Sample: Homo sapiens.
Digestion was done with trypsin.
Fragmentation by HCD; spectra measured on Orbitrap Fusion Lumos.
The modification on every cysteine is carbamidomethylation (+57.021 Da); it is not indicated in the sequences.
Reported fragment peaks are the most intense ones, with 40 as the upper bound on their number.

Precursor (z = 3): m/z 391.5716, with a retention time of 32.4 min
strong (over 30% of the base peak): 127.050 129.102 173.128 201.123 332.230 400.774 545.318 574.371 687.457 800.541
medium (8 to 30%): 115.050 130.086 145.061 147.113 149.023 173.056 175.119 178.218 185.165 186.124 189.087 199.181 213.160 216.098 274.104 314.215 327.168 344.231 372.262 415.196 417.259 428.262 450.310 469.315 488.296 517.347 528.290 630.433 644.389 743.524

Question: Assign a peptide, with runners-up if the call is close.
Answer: GDTVLLK(gg)GKK
Chance of being right: 0.95

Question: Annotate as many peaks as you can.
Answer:
147.113: y1
332.230: y3
574.371: y4
687.457: y5
344.231: y5^2+
800.541: y6
400.774: y6^2+
450.310: y7^2+
173.056: b2
274.104: b3
129.102: y1-H2O
130.086: y1-NH3
145.061: a2
428.262: int K(gg)GK
469.315: int LLK(gg)

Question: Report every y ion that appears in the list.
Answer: y1, y3, y4, y5, y6 and y7.